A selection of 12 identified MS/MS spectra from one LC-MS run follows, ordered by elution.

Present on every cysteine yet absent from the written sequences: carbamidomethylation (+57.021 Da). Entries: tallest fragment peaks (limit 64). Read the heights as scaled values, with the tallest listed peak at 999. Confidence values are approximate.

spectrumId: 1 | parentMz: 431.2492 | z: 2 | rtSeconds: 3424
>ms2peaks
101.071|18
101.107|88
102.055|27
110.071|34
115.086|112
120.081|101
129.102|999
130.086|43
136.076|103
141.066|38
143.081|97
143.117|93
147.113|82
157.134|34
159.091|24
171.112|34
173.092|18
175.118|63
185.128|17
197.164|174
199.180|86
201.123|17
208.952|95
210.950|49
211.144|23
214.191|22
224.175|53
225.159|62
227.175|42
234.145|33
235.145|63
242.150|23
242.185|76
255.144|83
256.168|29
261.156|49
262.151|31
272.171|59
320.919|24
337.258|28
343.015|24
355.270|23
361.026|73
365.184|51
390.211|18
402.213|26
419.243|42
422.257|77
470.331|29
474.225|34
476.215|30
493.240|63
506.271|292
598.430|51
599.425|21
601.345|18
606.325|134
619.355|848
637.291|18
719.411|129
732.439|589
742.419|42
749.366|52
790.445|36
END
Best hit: AALLQMSK
Certainty: fairly confident
Mass error: +5.6 ppm
Peak assignments: y1 at 147.11 | y2 at 234.15 | y3 at 365.18 | y4 at 493.24 | y5 at 606.33 | y6 at 719.41 | y7 at 790.45 | b2 at 143.08 | b3 at 256.17 | y1-H2O at 129.10 | y1-NH3 at 130.09 | y4-NH3 at 476.22 | a2 at 115.09 | immonium Q at 101.07 | immonium K at 101.11

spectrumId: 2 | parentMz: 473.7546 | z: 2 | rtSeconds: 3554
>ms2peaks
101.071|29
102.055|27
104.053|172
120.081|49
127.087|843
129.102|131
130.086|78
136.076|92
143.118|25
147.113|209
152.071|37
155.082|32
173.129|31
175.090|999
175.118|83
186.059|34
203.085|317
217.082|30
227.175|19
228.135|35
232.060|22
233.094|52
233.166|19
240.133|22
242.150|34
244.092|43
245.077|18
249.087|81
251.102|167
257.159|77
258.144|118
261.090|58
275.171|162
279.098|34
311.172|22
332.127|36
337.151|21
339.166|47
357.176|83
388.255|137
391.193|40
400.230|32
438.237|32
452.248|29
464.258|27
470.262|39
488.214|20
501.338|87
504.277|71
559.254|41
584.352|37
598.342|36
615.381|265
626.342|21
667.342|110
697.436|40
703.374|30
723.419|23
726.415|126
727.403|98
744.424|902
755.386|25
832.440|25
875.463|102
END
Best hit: AMENLLQK
Certainty: confident
Mass error: -0.7 ppm
Peak assignments: y1 at 147.11 | y2 at 275.17 | y3 at 388.26 | y4 at 501.34 | y5 at 615.38 | y6 at 744.42 | y7 at 875.46 | y7++ at 438.24 | b2 at 203.09 | b3 at 332.13 | b5 at 559.25 | y1-H2O at 129.10 | y1-NH3 at 130.09 | y2-H2O at 257.16 | y2-NH3 at 258.14 | y6-H2O at 726.42 | y6-NH3 at 727.40 | a2 at 175.09 | int LL at 227.18 | int NL at 228.14 | int ME-CO at 233.09 | int LQ at 242.15 | int EN at 244.09 | int ME at 261.09 | int ENL-H2O at 339.17 | int ENL at 357.18 | int ENLL at 470.26 | int MENL at 488.21 | immonium Q at 101.07 | immonium E at 102.06 | immonium M at 104.05

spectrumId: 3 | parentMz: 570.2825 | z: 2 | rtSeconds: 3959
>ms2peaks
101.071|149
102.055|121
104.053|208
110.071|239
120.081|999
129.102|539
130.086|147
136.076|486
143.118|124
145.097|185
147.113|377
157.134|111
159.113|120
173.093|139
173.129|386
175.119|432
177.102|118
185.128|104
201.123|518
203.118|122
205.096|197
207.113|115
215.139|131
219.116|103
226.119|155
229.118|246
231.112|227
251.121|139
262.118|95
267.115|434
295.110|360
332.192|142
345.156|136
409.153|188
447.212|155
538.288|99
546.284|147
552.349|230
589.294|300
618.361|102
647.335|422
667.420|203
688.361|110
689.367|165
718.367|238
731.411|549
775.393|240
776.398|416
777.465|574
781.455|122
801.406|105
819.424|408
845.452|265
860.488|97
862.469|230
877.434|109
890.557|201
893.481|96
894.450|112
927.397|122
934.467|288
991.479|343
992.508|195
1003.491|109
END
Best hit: M(ox)FNPQM(ox)IVK
Certainty: confident
Mass error: -0.9 ppm
Peak assignments: y1 at 147.11 | y6 at 731.41 | y7 at 845.45 | b2 at 295.11 | b3 at 409.15 | y1-H2O at 129.10 | y1-NH3 at 130.09 | y7-CH4SO at 781.46 | b2-CH4SO at 231.11 | b3-CH4SO at 345.16 | a2 at 267.12 | immonium Q at 101.07 | immonium M at 104.05 | immonium F at 120.08
Likely co-fragmented peptide: FGGTSVADLDR, charge 2, m/z 569.28; its peaks: y1 at 175.12 | b2 at 205.10 | b3 at 262.12 | y5 at 589.29 | y6 at 688.36 | y7 at 775.39

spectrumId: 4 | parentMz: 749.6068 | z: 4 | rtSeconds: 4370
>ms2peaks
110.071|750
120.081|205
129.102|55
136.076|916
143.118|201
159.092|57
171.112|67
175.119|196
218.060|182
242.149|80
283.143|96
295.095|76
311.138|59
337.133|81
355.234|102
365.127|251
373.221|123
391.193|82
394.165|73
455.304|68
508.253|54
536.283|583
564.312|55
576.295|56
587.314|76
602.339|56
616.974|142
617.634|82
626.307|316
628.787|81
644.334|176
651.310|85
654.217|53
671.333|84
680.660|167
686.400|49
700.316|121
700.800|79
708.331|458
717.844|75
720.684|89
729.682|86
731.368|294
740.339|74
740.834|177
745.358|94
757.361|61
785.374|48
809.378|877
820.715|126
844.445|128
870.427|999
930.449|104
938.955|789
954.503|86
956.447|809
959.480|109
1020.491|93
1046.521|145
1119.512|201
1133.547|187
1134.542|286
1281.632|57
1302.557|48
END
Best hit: AVGGEDRNPVRPQFTDHYFTGDYPTR
Certainty: fairly confident
Mass error: -0.9 ppm
Peak assignments: y1 at 175.12 | y3 at 373.22 | y4 at 536.28 | y5 at 651.31 | y6 at 708.33 | y7 at 809.38 | y8 at 956.45 | y9 at 1119.51 | y10++ at 628.79 | b2 at 171.11 | b11++ at 576.30 | b16++ at 870.43 | b17++ at 938.96 | b17+++ at 626.31 | b18++ at 1020.49 | b18+++ at 680.66 | b19+++ at 729.68 | b22+++ at 820.72 | b17-NH3++ at 930.45 | a2 at 143.12 | int YF-CO at 283.14 | int YF at 311.14 | immonium H at 110.07 | immonium F at 120.08 | immonium Y at 136.08
Likely co-fragmented peptide: CGFSSDLSGPVTDR, charge 2, m/z 749.34; its peaks: b2 at 218.06 | b3 at 365.13 | y3 at 391.19 | y5 at 587.31 | y6 at 644.33 | b6 at 654.22 | y7 at 731.37 | y9 at 959.48 | y11 at 1133.55

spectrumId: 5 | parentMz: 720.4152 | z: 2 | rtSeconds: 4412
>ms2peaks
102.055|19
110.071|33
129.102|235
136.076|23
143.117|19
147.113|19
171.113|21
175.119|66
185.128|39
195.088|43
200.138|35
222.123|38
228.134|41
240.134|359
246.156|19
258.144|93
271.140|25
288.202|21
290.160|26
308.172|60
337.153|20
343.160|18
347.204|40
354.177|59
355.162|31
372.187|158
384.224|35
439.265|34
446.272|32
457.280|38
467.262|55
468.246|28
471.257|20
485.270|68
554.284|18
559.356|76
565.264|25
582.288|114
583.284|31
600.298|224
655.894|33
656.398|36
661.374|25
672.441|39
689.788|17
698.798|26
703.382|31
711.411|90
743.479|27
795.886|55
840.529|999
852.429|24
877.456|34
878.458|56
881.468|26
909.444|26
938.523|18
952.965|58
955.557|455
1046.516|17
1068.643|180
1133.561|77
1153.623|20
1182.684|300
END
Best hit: EKNIDPAILVTAR
Certainty: confident
Mass error: +1.0 ppm
Peak assignments: y1 at 175.12 | y2 at 246.16 | y3 at 347.20 | y4 at 446.27 | y5 at 559.36 | y6 at 672.44 | y7 at 743.48 | y8 at 840.53 | y9 at 955.56 | y10 at 1068.64 | y11 at 1182.68 | y12++ at 655.89 | b2 at 258.14 | b3 at 372.19 | b4 at 485.27 | b5 at 600.30 | b8 at 881.47 | y9-NH3 at 938.52 | b2-H2O at 240.13 | b3-H2O at 354.18 | b3-NH3 at 355.16 | b4-H2O at 467.26 | b4-NH3 at 468.25 | b5-H2O at 582.29 | a1 at 102.06 | a4 at 457.28 | precursor-H2O++ at 711.41 | int AI at 185.13 | int NI-CO at 200.14 | int NI at 228.13 | int NID at 343.16 | int KNID at 471.26 | y12++ isotope at 656.40

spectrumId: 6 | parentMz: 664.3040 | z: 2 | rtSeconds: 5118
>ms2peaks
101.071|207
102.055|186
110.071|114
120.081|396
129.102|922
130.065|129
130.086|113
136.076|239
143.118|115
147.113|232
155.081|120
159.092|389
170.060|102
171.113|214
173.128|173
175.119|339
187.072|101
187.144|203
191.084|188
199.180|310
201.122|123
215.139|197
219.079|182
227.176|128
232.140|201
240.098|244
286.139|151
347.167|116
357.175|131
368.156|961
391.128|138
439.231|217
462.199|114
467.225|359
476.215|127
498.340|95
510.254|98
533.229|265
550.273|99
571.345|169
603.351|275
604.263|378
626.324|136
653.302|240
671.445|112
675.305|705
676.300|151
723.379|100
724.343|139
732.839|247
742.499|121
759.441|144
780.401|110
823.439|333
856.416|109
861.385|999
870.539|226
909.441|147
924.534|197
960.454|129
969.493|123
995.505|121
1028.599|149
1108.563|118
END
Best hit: (pyro)-QQQVWAAADDGR
Certainty: confident
Mass error: -1.4 ppm
Peak assignments: y1 at 175.12 | y2 at 232.14 | y3 at 347.17 | y5 at 533.23 | y6 at 604.26 | y7 at 675.31 | y8 at 861.39 | y9 at 960.45 | b2 at 240.10 | b3 at 368.16 | b4 at 467.23 | b5 at 653.30 | b6 at 724.34 | a4 at 439.23 | immonium Q at 101.07 | immonium W at 159.09
Likely co-fragmented peptide: DLVREENLLEGPPEPQR, charge 3, m/z 664.34; its peaks: y5 at 626.32 | y6 at 723.38 | y7 at 780.40 | b7 at 856.42 | y8 at 909.44 | b8 at 969.49

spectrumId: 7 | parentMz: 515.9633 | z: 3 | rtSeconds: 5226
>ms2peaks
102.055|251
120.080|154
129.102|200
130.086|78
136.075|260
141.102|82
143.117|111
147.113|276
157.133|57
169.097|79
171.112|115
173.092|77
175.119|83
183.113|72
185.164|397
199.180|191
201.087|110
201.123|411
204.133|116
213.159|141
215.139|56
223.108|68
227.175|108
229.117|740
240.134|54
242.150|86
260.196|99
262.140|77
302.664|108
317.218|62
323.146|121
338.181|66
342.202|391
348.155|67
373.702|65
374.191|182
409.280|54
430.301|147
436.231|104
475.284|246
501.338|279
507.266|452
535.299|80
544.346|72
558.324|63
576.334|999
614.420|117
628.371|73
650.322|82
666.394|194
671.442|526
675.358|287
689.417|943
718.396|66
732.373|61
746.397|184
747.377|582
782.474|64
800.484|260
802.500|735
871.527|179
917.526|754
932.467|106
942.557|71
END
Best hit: GHQLAPAAEGIAGLLK
Certainty: confident
Mass error: +0.4 ppm
Peak assignments: y1 at 147.11 | y2 at 260.20 | y4 at 430.30 | y5 at 501.34 | y6 at 614.42 | y7 at 671.44 | y8 at 800.48 | y9 at 871.53 | y10 at 942.56 | b3 at 323.15 | b4 at 436.23 | b5 at 507.27 | b6++ at 302.66 | b7 at 675.36 | b7++ at 338.18 | b8 at 746.40 | b8++ at 373.70 | b10 at 932.47 | y1-H2O at 129.10 | y1-NH3 at 130.09 | y8-H2O at 782.47 | a8 at 718.40 | int APA at 240.13 | int GIA at 242.15 | immonium E at 102.06
Likely co-fragmented peptide: IDIITGTLGK, charge 2, m/z 515.81; its peaks: y2 at 204.13 | b2 at 229.12 | y3 at 317.22 | b3 at 342.20 | y5 at 475.28 | y6 at 576.33 | y7 at 689.42 | y8 at 802.50 | y9 at 917.53

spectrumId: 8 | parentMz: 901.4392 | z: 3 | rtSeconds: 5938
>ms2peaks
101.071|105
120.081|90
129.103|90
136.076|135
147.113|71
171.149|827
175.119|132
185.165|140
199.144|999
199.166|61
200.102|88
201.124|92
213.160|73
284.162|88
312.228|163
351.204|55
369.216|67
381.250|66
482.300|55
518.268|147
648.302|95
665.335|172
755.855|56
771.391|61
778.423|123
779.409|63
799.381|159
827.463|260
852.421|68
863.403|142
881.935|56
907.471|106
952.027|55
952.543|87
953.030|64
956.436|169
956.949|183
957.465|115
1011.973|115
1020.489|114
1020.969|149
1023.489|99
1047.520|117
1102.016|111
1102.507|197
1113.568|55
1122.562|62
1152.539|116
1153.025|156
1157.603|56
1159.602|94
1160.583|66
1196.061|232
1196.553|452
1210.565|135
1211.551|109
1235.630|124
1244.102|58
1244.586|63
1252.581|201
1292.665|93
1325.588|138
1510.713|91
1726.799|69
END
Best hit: VVISTYQSVSGAGKDGMDELFNQTR
Certainty: confident
Mass error: -2.2 ppm
Peak assignments: y1 at 175.12 | y4 at 518.27 | y5 at 665.34 | y6 at 778.42 | y7 at 907.47 | y10 at 1210.57 | y11 at 1325.59 | y13 at 1510.71 | y13++ at 755.86 | y16++ at 863.40 | y18++ at 956.44 | y19++ at 1020.49 | y20++ at 1102.02 | y21++ at 1152.54 | y22++ at 1196.06 | y23++ at 1252.58 | b2 at 199.14 | b3 at 312.23 | y5-NH3 at 648.30 | y19-NH3++ at 1011.97 | y23-NH3++ at 1244.10 | b4-H2O at 381.25 | b5-H2O at 482.30 | b10-NH3 at 1047.52 | a2 at 171.15 | int VI-CO at 185.17 | int IS at 201.12 | int VI at 213.16 | immonium Q at 101.07 | immonium F at 120.08 | immonium Y at 136.08 | y22++ isotope at 1196.55

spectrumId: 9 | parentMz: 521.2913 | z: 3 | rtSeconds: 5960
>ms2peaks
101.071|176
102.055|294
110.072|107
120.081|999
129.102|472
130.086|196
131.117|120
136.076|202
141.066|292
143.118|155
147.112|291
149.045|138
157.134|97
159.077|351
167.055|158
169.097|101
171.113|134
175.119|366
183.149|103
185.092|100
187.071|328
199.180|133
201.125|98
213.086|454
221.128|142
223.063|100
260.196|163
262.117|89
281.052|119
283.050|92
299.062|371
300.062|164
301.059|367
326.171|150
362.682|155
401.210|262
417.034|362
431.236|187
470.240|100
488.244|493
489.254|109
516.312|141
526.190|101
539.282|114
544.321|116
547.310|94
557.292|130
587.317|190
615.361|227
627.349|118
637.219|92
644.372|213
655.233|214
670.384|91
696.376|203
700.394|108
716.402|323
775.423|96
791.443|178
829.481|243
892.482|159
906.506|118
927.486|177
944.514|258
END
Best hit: LGESLGITFQQIQK
Certainty: confident
Mass error: +0.6 ppm
Peak assignments: y1 at 147.11 | y4 at 516.31 | y5 at 644.37 | y6 at 791.44 | y7 at 892.48 | y12++ at 696.38 | b2 at 171.11 | b6 at 557.29 | b7 at 670.38 | y1-H2O at 129.10 | y1-NH3 at 130.09 | y5-NH3 at 627.35 | b6-H2O at 539.28 | a2 at 143.12 | immonium Q at 101.07 | immonium E at 102.06 | immonium F at 120.08

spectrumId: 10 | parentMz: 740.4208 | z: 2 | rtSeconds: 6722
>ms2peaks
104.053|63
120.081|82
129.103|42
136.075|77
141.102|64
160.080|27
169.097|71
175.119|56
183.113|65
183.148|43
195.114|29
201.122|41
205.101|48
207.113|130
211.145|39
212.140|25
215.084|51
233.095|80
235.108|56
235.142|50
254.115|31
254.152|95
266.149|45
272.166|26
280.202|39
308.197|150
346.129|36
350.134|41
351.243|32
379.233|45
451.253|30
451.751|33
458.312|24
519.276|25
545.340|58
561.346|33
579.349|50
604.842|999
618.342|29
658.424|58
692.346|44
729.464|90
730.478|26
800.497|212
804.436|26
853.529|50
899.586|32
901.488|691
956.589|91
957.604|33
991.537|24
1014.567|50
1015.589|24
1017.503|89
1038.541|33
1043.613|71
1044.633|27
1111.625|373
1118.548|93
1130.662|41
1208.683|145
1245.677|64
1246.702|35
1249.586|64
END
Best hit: LSAPPIPSVVAWSR
Certainty: confident
Mass error: +1.7 ppm
Peak assignments: y1 at 175.12 | y4 at 519.28 | y5 at 618.34 | y7 at 804.44 | y8 at 901.49 | y8++ at 451.25 | y9 at 1014.57 | y10 at 1111.63 | y11 at 1208.68 | y11++ at 604.84 | b2 at 201.12 | b6 at 579.35 | b2-H2O at 183.11 | b3-H2O at 254.15 | b6-H2O at 561.35 | int AP-CO at 141.10 | int AP at 169.10 | int PI-CO at 183.15 | int PP at 195.11 | int PI at 211.15 | int APP at 266.15 | int PPI at 308.20 | int APPI at 379.23 | y8++ isotope at 451.75
Likely co-fragmented peptide: SFDSSGVAAISGLIR, charge 2, m/z 740.40; its peaks: b2 at 235.11 | b3 at 350.13 | y4 at 458.31 | y5 at 545.34 | y6 at 658.42 | y7 at 729.46 | y8 at 800.50 | y10 at 956.59 | y13 at 1245.68

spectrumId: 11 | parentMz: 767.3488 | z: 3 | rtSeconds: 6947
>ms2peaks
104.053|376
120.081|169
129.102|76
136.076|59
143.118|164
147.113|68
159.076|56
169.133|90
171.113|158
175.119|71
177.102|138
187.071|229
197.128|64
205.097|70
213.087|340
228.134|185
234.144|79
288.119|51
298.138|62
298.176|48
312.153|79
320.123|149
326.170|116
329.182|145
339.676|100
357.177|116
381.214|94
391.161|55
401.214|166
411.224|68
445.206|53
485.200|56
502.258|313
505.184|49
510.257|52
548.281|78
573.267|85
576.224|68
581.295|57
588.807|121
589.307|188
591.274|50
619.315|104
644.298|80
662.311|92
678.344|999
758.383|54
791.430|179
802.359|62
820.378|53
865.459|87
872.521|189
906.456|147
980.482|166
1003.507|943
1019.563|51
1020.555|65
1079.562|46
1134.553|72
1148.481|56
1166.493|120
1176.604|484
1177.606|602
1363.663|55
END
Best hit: GFDASLAGTGSSDMPDIPAEFSK
Certainty: confident
Mass error: -3.0 ppm
Peak assignments: y1 at 147.11 | y2 at 234.14 | y3 at 381.21 | y4 at 510.26 | y5 at 581.30 | y6 at 678.34 | y6++ at 339.68 | y7 at 791.43 | y8 at 906.46 | y9 at 1003.51 | y9++ at 502.26 | y10 at 1134.55 | b2 at 205.10 | b3 at 320.12 | b4 at 391.16 | b6 at 591.27 | b7 at 662.31 | b9 at 820.38 | b13 at 1166.49 | y1-H2O at 129.10 | b6-H2O at 573.27 | b7-H2O at 644.30 | b13-H2O at 1148.48 | a2 at 177.10 | int AS at 159.08 | int DA at 187.07 | int PD at 213.09 | int PAE at 298.14 | int PDI at 326.17 | int SLAG at 329.18 | int IPAE at 411.22 | int PAEF at 445.21 | immonium M at 104.05 | immonium F at 120.08
Likely co-fragmented peptide: GLGEPVDVFAFPER, charge 2, m/z 766.89; its peaks: b2 at 171.11 | y1 at 175.12 | b3 at 228.13 | b4 at 357.18 | y3 at 401.21 | y4 at 548.28 | y5 at 619.32 | y7 at 865.46 | y8 at 980.48 | y10 at 1176.60

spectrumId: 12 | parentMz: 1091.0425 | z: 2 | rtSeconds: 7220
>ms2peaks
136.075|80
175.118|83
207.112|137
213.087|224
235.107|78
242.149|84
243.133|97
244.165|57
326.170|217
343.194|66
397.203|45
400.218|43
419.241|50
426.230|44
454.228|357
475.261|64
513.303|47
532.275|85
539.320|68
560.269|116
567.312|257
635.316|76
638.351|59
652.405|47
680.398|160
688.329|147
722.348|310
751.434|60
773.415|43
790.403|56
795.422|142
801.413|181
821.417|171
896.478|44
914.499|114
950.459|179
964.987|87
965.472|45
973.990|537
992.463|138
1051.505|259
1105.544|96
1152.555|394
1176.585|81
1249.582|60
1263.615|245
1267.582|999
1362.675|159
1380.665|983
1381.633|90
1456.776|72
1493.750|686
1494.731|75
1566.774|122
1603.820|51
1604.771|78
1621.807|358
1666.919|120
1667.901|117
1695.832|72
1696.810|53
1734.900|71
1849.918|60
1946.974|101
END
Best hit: AYPDLQLLDTTEVSSEMLR
Certainty: confident
Mass error: +1.5 ppm
Peak assignments: y1 at 175.12 | y3 at 419.24 | y5 at 635.32 | y6 at 722.35 | y7 at 821.42 | y8 at 950.46 | y9 at 1051.51 | y10 at 1152.56 | y11 at 1267.58 | y12 at 1380.67 | y13 at 1493.75 | y14 at 1621.81 | y15 at 1734.90 | y16 at 1849.92 | y17 at 1946.97 | y17++ at 973.99 | b2 at 235.11 | b5 at 560.27 | b6 at 688.33 | b7 at 801.41 | b8 at 914.50 | y11-H2O at 1249.58 | y14-NH3 at 1604.77 | y17-H2O++ at 964.99 | y17-NH3++ at 965.47 | b8-H2O at 896.48 | a2 at 207.11 | a5 at 532.28 | a7 at 773.42 | int PD at 213.09 | int LQ at 242.15 | int PDL at 326.17 | int PDLQ at 454.23 | int PDLQL at 567.31 | int PDLQLL at 680.40 | immonium Y at 136.08

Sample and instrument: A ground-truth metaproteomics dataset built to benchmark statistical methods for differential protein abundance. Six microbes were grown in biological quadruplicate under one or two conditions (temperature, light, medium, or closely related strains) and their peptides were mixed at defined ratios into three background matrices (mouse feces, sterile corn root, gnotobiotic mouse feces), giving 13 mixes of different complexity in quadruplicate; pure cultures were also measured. The sample was digested using trypsin. Measured on Orbitrap Exploris 480 (HCD).